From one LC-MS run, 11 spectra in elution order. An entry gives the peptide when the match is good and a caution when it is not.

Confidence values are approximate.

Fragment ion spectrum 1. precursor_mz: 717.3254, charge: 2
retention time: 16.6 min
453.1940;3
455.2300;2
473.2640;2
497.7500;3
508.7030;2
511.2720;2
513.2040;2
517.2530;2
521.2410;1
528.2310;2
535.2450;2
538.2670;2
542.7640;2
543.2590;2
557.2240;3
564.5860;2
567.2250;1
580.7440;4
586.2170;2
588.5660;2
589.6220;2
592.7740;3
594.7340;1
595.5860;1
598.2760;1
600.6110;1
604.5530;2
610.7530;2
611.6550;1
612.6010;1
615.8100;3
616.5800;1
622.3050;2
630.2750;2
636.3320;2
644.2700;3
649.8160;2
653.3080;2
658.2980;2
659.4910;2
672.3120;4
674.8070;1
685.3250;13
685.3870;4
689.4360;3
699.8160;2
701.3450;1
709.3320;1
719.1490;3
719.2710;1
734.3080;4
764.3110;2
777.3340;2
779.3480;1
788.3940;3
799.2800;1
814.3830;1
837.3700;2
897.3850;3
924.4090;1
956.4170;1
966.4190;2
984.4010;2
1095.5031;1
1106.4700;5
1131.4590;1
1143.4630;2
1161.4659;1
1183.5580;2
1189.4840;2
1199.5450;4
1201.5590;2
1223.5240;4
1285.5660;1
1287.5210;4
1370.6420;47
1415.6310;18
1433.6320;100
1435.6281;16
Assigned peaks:
814.3830 → y7
542.7640 → y10^2 +GRG
1199.5450 → y11 +D
734.3080 → b7
897.3850 → b8 +Y
984.4010 → b9 +S
1131.4590 → b10 +M(+15.99)
594.7340 → b11^2 +G
1287.5210 → b12 +V
644.2700 → b12^2
636.3320 → y6-64
966.4190 → b9-18
557.2240 → b10-18^2
586.2170 → b11-17^2
956.4170 → a9
685.3250 → prec-64^2
1433.6320 → prec
Call: SFDGRGNYSM(+15.99)GVK
Match confidence: fairly confident, 90%
Modifications: oxidation on M10
Backbone bonds with an ion: 9 of 12
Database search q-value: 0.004

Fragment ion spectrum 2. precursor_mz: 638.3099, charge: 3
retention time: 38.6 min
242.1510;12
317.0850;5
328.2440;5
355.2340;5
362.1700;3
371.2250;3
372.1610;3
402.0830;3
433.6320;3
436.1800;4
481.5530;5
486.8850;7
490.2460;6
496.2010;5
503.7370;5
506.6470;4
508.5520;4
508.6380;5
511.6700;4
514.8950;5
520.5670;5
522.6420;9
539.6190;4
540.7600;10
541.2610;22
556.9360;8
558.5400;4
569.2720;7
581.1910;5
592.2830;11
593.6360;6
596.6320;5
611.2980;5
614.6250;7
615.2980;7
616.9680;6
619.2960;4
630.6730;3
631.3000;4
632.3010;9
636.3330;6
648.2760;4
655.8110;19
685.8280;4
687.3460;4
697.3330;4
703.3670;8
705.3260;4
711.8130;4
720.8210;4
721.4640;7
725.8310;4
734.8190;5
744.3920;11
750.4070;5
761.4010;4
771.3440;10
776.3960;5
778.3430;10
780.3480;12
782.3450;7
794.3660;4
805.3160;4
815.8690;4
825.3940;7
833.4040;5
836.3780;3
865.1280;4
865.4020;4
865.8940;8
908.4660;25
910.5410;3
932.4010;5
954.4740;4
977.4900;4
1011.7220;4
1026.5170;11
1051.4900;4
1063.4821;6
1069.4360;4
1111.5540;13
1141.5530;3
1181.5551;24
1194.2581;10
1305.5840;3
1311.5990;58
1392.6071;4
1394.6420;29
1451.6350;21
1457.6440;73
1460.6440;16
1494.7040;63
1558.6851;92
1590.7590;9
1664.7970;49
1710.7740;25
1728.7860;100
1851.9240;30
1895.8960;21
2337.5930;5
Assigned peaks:
761.4010 → y7
908.4660 → y8 +F
540.7600 → y10^2 +GD
1181.5551 → y11 +T
655.8110 → y12^2 +E
1457.6440 → y13 +M(+15.99)
1558.6851 → y14 +T
836.3780 → y15^2 +L
1728.7860 → y16 +G
614.6250 → y17^3 +L
242.1510 → b3 +ALG
355.2340 → b4 +L
833.4040 → b8
687.3460 → y6-17
503.7370 → y9-17^2
1063.4821 → y10-17
720.8210 → y13-17^2
771.3440 → y14-17^2
1664.7970 → y16-64
1710.7740 → y16-18
632.3010 → prec-18^3
362.1700 → int LTM(+15.99)
Call: ALGLTM(+15.99)ETGDFGGTRSQR
Match confidence: confident, 99%
Modifications: oxidation on M6
Backbone bonds with an ion: 10 of 17
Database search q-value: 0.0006

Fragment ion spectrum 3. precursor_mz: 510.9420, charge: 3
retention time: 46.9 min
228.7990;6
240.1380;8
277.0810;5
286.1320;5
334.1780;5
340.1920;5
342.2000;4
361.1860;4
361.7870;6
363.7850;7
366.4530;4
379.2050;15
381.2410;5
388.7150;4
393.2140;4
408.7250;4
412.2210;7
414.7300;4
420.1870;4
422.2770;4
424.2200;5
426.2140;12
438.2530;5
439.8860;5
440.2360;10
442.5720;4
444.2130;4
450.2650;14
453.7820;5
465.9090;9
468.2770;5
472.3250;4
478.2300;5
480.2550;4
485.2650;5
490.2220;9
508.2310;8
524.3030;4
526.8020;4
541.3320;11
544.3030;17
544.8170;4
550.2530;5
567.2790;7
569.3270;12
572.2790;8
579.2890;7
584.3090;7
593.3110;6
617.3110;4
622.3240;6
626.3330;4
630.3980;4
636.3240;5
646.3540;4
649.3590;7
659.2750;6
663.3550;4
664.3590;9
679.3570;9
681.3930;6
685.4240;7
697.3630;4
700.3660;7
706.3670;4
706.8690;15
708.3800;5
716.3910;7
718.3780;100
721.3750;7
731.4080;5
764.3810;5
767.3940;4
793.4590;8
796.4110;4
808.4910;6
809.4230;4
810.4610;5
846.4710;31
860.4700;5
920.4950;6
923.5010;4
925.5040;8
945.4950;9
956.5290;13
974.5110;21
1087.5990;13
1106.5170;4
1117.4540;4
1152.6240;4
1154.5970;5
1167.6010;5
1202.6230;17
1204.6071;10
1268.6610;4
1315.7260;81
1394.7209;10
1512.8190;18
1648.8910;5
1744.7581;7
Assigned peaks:
379.2050 → y3 +TMK
718.3780 → y6 +PLE
846.4710 → y7 +K
1087.5990 → y9 +LQ
544.3030 → y9^2
1202.6230 → y10 +D
1315.7260 → y11 +L
444.2130 → b4
1152.6240 → b10
361.1860 → y3-18
700.3660 → y6-18
414.7300 → y7-18^2
956.5290 → y8-18
593.3110 → y10-17^2
649.3590 → y11-18^2
706.8690 → y12-17^2
796.4110 → b7-17
342.2000 → int LDL
468.2770 → int KPLE
Call: TNLDLQKPLETMK
Match confidence: confident, 99%
Modifications: none
Backbone bonds with an ion: 6 of 12
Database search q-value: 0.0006

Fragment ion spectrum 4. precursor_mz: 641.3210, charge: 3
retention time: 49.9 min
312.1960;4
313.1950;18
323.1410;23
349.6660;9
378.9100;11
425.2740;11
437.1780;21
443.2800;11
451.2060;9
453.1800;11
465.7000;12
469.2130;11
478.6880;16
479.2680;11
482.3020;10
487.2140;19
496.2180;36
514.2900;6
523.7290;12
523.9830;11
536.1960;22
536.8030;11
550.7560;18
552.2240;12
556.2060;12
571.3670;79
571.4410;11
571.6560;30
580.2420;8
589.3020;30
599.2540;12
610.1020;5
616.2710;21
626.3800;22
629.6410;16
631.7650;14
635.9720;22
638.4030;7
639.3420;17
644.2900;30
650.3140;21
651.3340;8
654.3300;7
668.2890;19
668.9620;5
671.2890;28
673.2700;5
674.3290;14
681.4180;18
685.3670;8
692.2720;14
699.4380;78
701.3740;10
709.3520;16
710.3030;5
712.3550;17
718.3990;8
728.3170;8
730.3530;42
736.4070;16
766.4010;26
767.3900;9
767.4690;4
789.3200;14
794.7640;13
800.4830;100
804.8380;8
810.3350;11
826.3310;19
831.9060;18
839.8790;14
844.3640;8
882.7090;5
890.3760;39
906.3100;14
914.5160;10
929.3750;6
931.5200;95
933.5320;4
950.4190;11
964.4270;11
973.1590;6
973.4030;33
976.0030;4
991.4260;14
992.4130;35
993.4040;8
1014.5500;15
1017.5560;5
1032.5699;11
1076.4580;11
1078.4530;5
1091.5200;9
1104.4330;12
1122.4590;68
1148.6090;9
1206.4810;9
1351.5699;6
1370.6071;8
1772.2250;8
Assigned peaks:
699.4380 → y7
800.4830 → y8 +T
931.5200 → y9 +M
1032.5699 → y10 +T
599.2540 → b5
890.3760 → b8 +AGY
991.4260 → b9 +T
496.2180 → b9^2
1122.4590 → b10 +M
1351.5699 → b13 +TGA
313.1950 → y6-17^2
681.4180 → y7-18
1014.5500 → y10-18
453.1800 → b4-18
437.1780 → b8-17^2
973.4030 → b9-18
487.2140 → b9-18^2
1206.4810 → b11-17
631.7650 → b12-18^2
425.2740 → int PTII
Call: FADHQAGYTMTGAPTIIK
Match confidence: fairly confident, 90%
Modifications: none
Backbone bonds with an ion: 6 of 17
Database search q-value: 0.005

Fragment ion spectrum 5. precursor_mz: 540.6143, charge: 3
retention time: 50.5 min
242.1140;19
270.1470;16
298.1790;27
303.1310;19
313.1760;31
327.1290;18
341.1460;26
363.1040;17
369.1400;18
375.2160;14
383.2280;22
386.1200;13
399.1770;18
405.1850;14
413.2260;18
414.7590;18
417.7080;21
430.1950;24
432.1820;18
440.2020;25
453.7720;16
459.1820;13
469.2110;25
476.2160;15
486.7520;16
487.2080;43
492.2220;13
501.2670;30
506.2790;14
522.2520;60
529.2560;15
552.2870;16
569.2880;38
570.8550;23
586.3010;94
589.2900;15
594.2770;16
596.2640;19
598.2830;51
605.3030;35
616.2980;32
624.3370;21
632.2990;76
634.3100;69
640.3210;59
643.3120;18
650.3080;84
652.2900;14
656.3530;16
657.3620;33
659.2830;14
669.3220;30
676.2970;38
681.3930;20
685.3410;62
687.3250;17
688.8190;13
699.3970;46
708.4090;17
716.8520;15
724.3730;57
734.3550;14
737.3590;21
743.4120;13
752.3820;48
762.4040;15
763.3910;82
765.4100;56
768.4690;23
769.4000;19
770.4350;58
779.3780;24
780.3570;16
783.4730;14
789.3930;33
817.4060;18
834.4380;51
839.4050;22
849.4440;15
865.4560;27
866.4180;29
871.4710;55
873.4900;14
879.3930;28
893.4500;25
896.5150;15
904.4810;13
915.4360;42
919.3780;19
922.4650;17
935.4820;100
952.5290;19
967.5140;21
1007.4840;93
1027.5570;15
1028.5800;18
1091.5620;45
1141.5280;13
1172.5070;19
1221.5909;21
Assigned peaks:
375.2160 → y3 +DIK
522.2520 → y4 +M(+15.99)
650.3080 → y5 +Q
763.3910 → y6 +L
935.4820 → y8 +TA
1091.5620 → y10 +GV
529.2560 → b6
685.3410 → b8 +GV
632.2990 → y5-18
699.3970 → y6-64
770.4350 → y7-64
817.4060 → y7-17
871.4710 → y8-64
716.8520 → y14-17^2
839.4050 → b10-18
Call: VAGTEAGVTALQM(+15.99)DIK
Match confidence: fairly confident, 90%
Modifications: oxidation on M13
Backbone bonds with an ion: 6 of 15
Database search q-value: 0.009

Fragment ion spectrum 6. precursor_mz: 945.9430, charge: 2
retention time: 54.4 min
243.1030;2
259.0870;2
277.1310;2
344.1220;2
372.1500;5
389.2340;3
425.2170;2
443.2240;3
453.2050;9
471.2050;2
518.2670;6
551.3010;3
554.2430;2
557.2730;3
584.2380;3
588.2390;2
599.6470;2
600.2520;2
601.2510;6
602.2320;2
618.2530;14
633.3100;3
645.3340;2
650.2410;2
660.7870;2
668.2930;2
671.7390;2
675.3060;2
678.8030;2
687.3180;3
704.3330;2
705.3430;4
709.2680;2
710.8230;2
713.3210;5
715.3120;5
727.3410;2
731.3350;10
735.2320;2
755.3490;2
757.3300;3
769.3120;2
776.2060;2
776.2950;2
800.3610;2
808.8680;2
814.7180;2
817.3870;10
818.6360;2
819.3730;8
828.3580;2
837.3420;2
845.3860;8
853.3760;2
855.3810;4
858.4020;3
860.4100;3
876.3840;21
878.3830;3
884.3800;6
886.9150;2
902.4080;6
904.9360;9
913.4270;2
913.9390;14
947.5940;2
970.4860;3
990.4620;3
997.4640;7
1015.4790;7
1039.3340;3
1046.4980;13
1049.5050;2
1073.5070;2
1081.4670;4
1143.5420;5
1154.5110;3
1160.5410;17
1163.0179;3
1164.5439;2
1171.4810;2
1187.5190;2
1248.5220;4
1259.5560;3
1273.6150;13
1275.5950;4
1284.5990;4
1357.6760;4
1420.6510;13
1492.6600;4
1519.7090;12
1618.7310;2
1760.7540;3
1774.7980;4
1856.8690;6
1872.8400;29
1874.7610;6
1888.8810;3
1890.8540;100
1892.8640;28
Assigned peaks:
389.2340 → y3 +IEK
633.3100 → y5 +DE
704.3330 → y6 +A
819.3730 → y7 +D
876.3840 → y8 +G
1046.4980 → y10 +GL
1160.5410 → y11 +N
1273.6150 → y12 +I
1420.6510 → y13 +M(+15.99)
710.8230 → y13^2
1519.7090 → y14 +V
817.3870 → y15^2 +N
372.1500 → b4
618.2530 → b6 +VM(+15.99)
731.3350 → b7 +I
845.3860 → b8 +N
902.4080 → b9 +G
1015.4790 → b10 +L
1187.5190 → b12 +GD
687.3180 → y6-17
808.8680 → y15-17^2
453.2050 → b5-18
600.2520 → b6-18
713.3210 → b7-18
828.3580 → b8-17
884.3800 → b9-18
997.4640 → b10-18
913.9390 → prec-64^2
1890.8540 → prec
Call: EGANVM(+15.99)INGLGDADEIEK
Match confidence: confident, 99%
Modifications: oxidation on M6
Backbone bonds with an ion: 12 of 17
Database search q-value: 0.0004

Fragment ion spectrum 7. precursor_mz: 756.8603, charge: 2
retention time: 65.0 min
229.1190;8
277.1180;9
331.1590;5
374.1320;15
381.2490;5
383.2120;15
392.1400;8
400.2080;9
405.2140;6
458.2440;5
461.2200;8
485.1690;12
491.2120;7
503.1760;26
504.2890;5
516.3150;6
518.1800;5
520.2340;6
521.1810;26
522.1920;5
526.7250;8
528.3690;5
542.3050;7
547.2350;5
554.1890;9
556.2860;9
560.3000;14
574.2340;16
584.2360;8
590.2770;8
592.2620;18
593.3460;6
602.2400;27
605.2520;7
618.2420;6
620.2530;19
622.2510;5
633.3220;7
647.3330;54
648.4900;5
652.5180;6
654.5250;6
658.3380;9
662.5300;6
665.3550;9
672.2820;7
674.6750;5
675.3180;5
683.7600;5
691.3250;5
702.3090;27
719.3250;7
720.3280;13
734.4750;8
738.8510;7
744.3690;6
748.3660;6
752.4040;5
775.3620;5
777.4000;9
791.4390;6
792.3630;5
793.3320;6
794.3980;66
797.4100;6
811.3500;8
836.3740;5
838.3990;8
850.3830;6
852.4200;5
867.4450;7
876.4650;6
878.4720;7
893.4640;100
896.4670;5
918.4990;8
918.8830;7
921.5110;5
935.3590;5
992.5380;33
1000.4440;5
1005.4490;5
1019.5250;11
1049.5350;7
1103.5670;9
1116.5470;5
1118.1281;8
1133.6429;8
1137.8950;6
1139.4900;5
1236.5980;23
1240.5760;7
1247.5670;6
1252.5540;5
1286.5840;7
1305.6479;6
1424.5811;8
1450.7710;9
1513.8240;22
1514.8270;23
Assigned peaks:
560.3000 → y5
647.3330 → y6 +S
794.3980 → y7 +F
893.4640 → y8 +V
992.5380 → y9 +V
1236.5980 → y11 +DE
277.1180 → b2 +EF
392.1400 → b3 +D
521.1810 → b4 +E
620.2530 → b5 +V
719.3250 → b6 +V
1139.4900 → b10
1252.5540 → b11 +L
1103.5670 → y10-18
374.1320 → b3-18
503.1760 → b4-18
602.2400 → b5-18
691.3250 → a6
229.1190 → int EV
491.2120 → int FDEV
Call: EFDEVVFSGELNK
Match confidence: confident, 99%
Modifications: none
Backbone bonds with an ion: 9 of 12
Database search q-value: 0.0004

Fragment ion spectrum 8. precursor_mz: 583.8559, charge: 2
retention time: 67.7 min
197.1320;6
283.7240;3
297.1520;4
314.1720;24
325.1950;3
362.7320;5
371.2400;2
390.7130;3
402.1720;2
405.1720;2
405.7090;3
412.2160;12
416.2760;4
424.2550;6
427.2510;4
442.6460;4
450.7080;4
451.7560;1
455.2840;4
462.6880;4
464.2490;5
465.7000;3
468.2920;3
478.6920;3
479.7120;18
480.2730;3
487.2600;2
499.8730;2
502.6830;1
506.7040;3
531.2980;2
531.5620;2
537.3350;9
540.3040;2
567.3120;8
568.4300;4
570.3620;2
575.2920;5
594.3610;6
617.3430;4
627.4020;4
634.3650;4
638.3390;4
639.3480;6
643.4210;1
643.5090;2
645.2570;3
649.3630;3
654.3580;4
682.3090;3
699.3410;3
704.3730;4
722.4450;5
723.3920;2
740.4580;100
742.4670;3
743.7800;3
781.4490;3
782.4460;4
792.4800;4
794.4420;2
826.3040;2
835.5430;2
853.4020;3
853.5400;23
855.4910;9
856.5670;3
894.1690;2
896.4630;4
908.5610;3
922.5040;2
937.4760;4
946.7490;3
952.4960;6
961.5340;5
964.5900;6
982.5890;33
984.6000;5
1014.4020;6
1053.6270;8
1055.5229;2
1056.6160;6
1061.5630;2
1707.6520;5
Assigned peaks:
416.2760 → y4
643.4210 → y6 +NI
740.4580 → y7 +P
853.5400 → y8 +I
982.5890 → y9 +E
1053.6270 → y10 +A
314.1720 → b3 +LAE
427.2510 → b4 +I
638.3390 → b6 +PN
964.5900 → y9-18
424.2550 → int PNIV
594.3610 → int PNIVGI
Call: LAEIPNIVGIK
Match confidence: confident, 99%
Modifications: none
Backbone bonds with an ion: 7 of 10
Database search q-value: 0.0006

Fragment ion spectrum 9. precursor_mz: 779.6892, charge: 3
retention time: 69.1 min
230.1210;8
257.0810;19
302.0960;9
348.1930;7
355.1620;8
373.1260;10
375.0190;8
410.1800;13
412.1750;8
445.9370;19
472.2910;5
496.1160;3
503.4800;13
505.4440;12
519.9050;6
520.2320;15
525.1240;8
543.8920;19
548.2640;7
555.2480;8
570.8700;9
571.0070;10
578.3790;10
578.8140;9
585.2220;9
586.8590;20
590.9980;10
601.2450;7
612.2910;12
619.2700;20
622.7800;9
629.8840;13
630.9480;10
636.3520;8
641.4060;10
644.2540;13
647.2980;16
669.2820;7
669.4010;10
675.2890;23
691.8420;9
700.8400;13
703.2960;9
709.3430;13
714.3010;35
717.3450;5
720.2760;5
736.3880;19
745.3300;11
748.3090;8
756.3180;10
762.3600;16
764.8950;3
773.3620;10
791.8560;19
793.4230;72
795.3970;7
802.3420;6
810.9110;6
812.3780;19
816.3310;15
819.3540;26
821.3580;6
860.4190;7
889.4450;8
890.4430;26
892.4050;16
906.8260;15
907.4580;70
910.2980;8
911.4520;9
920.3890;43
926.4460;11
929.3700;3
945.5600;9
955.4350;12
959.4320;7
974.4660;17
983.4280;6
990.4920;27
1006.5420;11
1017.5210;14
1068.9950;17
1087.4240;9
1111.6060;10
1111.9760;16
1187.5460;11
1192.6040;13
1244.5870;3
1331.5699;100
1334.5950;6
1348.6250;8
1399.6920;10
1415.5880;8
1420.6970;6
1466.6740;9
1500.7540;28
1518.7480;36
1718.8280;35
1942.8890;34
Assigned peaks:
472.2910 → y4
736.3880 → y6 +TY
793.4230 → y7 +G
907.4580 → y8 +N
1006.5420 → y9 +V
709.3430 → y13^2
1518.7480 → y14 +T
795.3970 → y15^2 +A
1718.8280 → y16 +E
302.0960 → b3 +DGE
619.2700 → b6 +AFV
748.3090 → b7 +E
819.3540 → b8 +A
920.3890 → b9 +T
1331.5699 → b13
889.4450 → y8-18
890.4430 → y8-17
1399.6920 → y13-18
700.8400 → y13-17^2
1500.7540 → y14-18
974.4660 → y18-17^2
892.4050 → a9
Call: DGEAFVEATPENAVNGTYPLSR
Match confidence: fairly confident, 90%
Modifications: none
Backbone bonds with an ion: 10 of 21
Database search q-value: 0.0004

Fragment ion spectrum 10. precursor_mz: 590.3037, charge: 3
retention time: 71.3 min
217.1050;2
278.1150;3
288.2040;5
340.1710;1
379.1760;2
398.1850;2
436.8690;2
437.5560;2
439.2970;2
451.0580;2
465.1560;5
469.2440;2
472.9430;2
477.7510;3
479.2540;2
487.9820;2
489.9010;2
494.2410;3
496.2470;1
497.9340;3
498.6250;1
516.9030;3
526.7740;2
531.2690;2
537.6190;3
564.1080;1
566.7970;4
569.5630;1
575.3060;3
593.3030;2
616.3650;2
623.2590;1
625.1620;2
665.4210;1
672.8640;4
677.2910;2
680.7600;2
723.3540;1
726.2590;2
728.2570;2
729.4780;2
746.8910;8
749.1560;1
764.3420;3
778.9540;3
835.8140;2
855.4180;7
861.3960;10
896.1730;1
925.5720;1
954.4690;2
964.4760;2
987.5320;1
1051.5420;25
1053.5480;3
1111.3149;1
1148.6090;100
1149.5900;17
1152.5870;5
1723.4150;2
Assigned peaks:
288.2040 → y2 +LR
855.4180 → y7
477.7510 → y8^2 +V
1051.5420 → y9 +P
1148.6090 → y10 +P
672.8640 → y12^2 +PV
497.9340 → y13^3 +F
278.1150 → b3 +GGY
469.2440 → y8-17^2
Call: GGYFPVPPVDSLHDLR
Match confidence: fairly confident, 90%
Modifications: none
Backbone bonds with an ion: 7 of 15
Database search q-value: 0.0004

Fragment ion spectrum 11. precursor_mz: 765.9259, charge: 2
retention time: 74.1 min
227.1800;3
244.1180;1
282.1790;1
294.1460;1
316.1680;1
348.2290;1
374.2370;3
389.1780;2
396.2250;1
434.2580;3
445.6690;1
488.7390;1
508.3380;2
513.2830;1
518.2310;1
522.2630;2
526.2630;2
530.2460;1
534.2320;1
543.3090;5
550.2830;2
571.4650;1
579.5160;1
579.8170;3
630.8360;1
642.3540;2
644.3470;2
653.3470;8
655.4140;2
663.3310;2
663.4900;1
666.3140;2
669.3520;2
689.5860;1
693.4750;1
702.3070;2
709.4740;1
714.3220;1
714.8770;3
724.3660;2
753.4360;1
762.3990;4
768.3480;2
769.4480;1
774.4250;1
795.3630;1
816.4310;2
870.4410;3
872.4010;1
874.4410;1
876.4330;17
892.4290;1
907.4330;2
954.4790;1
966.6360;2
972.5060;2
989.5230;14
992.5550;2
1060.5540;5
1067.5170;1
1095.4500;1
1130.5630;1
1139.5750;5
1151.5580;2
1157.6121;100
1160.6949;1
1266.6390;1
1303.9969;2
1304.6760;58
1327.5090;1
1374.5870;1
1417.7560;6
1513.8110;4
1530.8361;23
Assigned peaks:
1304.6760 → y12
1417.7560 → y13 +L
374.2370 → b3 +LLF
1157.6121 → b11
1139.5750 → y11-18
1530.8361 → prec
Call: LLFGADAELINAQR
Match confidence: tentative, 45%
Could also be: anything else, tentative, 55%

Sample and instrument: The proteins had been digested by trypsin. Instrument for these spectra: timsTOF Pro.